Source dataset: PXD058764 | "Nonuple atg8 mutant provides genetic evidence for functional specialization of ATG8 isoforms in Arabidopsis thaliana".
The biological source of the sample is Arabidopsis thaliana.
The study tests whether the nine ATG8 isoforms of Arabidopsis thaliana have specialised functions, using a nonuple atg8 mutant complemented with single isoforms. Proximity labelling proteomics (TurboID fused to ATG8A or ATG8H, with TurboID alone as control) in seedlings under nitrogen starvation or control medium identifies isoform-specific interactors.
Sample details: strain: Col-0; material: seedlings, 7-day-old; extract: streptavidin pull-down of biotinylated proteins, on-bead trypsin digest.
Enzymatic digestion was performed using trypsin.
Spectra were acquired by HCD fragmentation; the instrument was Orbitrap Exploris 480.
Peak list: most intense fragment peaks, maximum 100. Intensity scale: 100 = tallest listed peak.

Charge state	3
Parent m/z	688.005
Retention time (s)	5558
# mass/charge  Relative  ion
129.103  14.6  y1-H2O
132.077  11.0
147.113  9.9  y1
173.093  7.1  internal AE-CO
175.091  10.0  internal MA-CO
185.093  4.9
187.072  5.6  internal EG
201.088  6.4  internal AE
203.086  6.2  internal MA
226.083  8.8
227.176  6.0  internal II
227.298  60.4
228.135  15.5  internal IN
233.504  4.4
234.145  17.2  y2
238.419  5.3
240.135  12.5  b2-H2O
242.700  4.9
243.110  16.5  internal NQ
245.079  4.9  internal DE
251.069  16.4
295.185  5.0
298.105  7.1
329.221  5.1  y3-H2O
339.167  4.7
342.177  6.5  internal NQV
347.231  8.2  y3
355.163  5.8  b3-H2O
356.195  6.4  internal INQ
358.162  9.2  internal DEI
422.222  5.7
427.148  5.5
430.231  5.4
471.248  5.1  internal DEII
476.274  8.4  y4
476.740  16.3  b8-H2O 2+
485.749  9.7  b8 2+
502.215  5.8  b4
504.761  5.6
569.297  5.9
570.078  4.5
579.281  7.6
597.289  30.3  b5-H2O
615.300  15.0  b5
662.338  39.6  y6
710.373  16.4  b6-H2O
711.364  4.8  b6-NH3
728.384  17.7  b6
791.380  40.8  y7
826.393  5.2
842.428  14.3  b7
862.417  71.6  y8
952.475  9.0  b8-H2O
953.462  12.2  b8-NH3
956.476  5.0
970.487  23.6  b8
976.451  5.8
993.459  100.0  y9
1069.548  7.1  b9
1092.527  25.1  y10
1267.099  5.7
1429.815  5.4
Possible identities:
1. EKDEIINQVMAEGEELSK (prob. 0.99)
Modified residues: none; Share of listed intensity explained: 76%; Backbone bonds with an ion: 13 of 17; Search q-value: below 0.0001; Residues the ladder does not order: E1-E4, G13-E14